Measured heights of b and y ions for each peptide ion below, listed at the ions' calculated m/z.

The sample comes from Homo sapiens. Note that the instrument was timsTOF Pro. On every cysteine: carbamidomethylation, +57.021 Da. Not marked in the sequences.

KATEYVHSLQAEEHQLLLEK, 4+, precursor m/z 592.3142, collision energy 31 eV
276.155	63	y(2)
389.239	100	y(3)
415.214	9	b(7)²⁺
430.230	38	b(4)
440.766	33	y(7)²⁺
458.730	38	b(8)²⁺
502.324	38	y(4)
515.272	38	b(9)²⁺
569.809	56	y(9)²⁺
579.301	35	b(10)²⁺
593.293	75	b(5)
605.327	29	y(10)²⁺
614.820	56	b(11)²⁺
615.408	53	y(5)
669.357	47	y(11)²⁺
692.361	67	b(6)
725.899	40	y(12)²⁺
743.466	67	y(6)
743.862	21	b(13)²⁺
769.415	60	y(13)²⁺
812.392	69	b(14)²⁺
829.420	51	b(7)
837.944	52	y(14)²⁺
876.421	35	b(15)²⁺
880.525	8	y(7)
887.478	31	y(15)²⁺
916.452	8	b(8)
932.963	39	b(16)²⁺
969.010	84	y(16)²⁺
989.505	35	b(17)²⁺
1009.568	17	y(8)
1033.531	16	y(17)²⁺
1046.047	32	b(18)²⁺
1138.610	8	y(9)
1157.595	7	b(10)
1209.647	8	y(10)
1228.632	50	b(11)

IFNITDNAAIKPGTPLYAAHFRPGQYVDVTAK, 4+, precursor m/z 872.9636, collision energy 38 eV
261.160	54	b(2)
319.198	58	y(3)
375.203	100	b(3)
418.266	25	y(4)
488.287	50	b(4)
589.334	47	b(5)
632.361	49	y(6)
678.370	54	b(13)²⁺
690.867	45	y(12)²⁺
704.361	22	b(6)
968.507	51	y(17)²⁺
1017.034	27	y(18)²⁺
1073.563	55	b(10)
1077.557	12	y(10)
1096.068	51	y(20)²⁺
1144.595	33	y(21)²⁺
1208.642	33	y(22)²⁺

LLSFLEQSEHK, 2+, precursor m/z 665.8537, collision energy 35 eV
227.175	20	b(2)
284.172	35	y(2)
314.207	73	b(3)
413.214	26	y(3)
461.276	9	b(4)
500.246	47	y(4)
574.360	16	b(5)
628.305	21	y(5)
703.403	7	b(6)
757.348	81	y(6)
831.461	11	b(7)
870.432	54	y(7)
1017.500	25	y(8)
1104.532	100	y(9)
1184.595	3	b(10)
1217.616	17	y(10)

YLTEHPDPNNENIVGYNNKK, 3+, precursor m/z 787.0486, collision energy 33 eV
277.155	41	b(2)
362.193	46	y(6)²⁺
378.202	43	b(3)
389.251	29	y(3)
411.727	55	y(7)²⁺
468.269	38	y(8)²⁺
503.294	37	y(4)
507.245	25	b(4)
525.291	73	y(9)²⁺
534.243	53	b(9)²⁺
591.265	33	b(10)²⁺
644.304	23	b(5)
646.833	30	y(11)²⁺
655.786	61	b(11)²⁺
666.357	38	y(5)
703.855	42	y(12)²⁺
712.807	53	b(12)²⁺
723.378	100	y(6)
752.381	53	y(13)²⁺
769.350	75	b(13)²⁺
809.895	29	y(14)²⁺
818.884	33	b(14)²⁺
822.447	74	y(7)
856.384	27	b(7)
858.421	42	y(15)²⁺
926.950	36	y(16)²⁺
935.531	34	y(8)
991.472	20	y(17)²⁺
1041.996	32	y(18)²⁺
1042.969	31	b(18)²⁺
1049.574	28	y(9)
1067.479	25	b(9)
1178.616	14	y(10)
1181.522	6	b(10)
1310.565	25	b(11)
1424.608	25	b(12)
1537.692	7	b(13)

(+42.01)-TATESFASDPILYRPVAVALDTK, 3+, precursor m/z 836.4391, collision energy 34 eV
316.150	74	b(3)
363.187	40	y(3)
445.193	79	b(4)
476.271	41	y(4)
532.225	19	b(5)
535.322	39	y(10)²⁺
547.309	24	y(5)
616.854	100	y(11)²⁺
679.293	52	b(6)
750.330	20	b(7)
778.464	33	y(14)²⁺
835.977	53	y(15)²⁺
837.362	32	b(8)
846.417	40	b(15)²⁺
879.493	26	y(16)²⁺
913.535	11	y(9)
915.012	96	y(17)²⁺
952.389	21	b(9)
988.546	71	y(18)²⁺
1032.062	56	y(19)²⁺
1096.583	60	y(20)²⁺
1147.107	57	y(21)²⁺

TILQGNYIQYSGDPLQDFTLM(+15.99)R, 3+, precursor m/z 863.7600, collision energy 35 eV
215.139	55	b(2)
328.223	38	b(3)
435.238	32	y(3)
456.282	23	b(4)
463.724	55	y(7)²⁺
513.303	14	b(5)
520.266	21	y(8)²⁺
536.286	13	y(4)
568.792	100	y(9)²⁺
626.306	36	y(10)²⁺
627.346	50	b(6)
654.816	34	y(11)²⁺
683.354	36	y(5)
698.332	42	y(12)²⁺
779.864	28	y(13)²⁺
790.409	47	b(7)
798.381	39	y(6)
843.893	48	y(14)²⁺
903.493	34	b(8)
926.440	19	y(7)
1031.552	17	b(9)
1039.524	14	y(8)
1067.499	40	y(18)²⁺
1136.577	14	y(9)
1188.070	14	y(20)²⁺
1194.615	14	b(10)
1244.612	16	y(21)²⁺
1251.604	19	y(10)
1281.647	7	b(11)
1308.625	27	y(11)
1395.657	25	y(12)
1453.696	6	b(13)
1558.721	18	y(13)

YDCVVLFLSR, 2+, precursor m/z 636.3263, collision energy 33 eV
262.151	34	y(2)
279.098	10	b(2)
375.235	12	y(3)
439.128	21	b(3)
522.303	18	y(4)
538.197	5	b(4)
635.388	37	y(5)
637.265	9	b(5)
734.456	100	y(6)
750.349	11	b(6)
833.524	34	y(7)
993.555	2	y(8)
1108.582	13	y(9)

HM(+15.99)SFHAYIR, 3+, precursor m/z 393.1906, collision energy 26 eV
260.105	21	b(4)²⁺
285.102	26	b(2)
288.203	8	y(2)
330.185	35	y(5)²⁺
372.134	18	b(3)
403.719	29	y(6)²⁺
447.235	23	y(7)²⁺
451.266	48	y(3)
519.202	14	b(4)
522.303	100	y(4)
659.362	18	y(5)
806.431	8	y(6)
893.463	19	y(7)

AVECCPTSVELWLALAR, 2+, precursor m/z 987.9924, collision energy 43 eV
246.156	64	y(2)
300.155	53	b(3)
359.240	41	y(3)
430.277	64	y(4)
460.186	75	b(4)
543.361	94	y(5)
620.217	100	b(5)
717.269	7	b(6)
729.441	52	y(6)
818.317	69	b(7)
842.525	38	y(7)
905.349	38	b(8)
971.567	68	y(8)
1004.418	24	b(9)
1070.636	41	y(9)
1133.460	33	b(10)
1157.668	44	y(10)
1246.544	40	b(11)
1258.715	13	y(11)
1355.768	45	y(12)
1432.624	6	b(12)
1545.708	38	b(13)
1616.745	30	b(14)

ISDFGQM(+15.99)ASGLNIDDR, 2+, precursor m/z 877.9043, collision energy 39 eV
290.146	12	y(2)
316.150	100	b(3)
405.173	58	y(3)
518.257	45	y(4)
632.300	76	y(5)
648.299	37	b(6)
745.384	52	y(6)
795.334	11	b(7)
802.405	68	y(7)
866.371	46	b(8)
889.437	53	y(8)
960.474	24	y(9)
1123.509	55	b(11)
1235.568	46	y(11)
1292.590	26	y(12)
1350.636	24	b(13)

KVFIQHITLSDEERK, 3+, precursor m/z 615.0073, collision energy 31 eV
303.214	16	y(2)
377.224	45	b(6)²⁺
432.257	76	y(3)
433.766	50	b(7)²⁺
484.290	34	b(8)²⁺
488.323	54	b(4)
489.249	56	y(8)²⁺
540.832	37	b(9)²⁺
545.791	39	y(9)²⁺
561.299	31	y(4)
584.348	30	b(10)²⁺
614.320	59	y(10)²⁺
616.382	42	b(5)
676.326	100	y(5)
678.349	36	y(11)²⁺
734.891	55	y(12)²⁺
753.441	85	b(6)
763.358	79	y(6)
770.904	33	b(13)²⁺
808.426	31	y(13)²⁺
848.954	37	b(14)²⁺
857.960	44	y(14)²⁺
866.525	27	b(7)
876.442	30	y(7)
967.572	18	b(8)
977.490	69	y(8)
1080.656	26	b(9)
1090.574	23	y(9)
1227.633	15	y(10)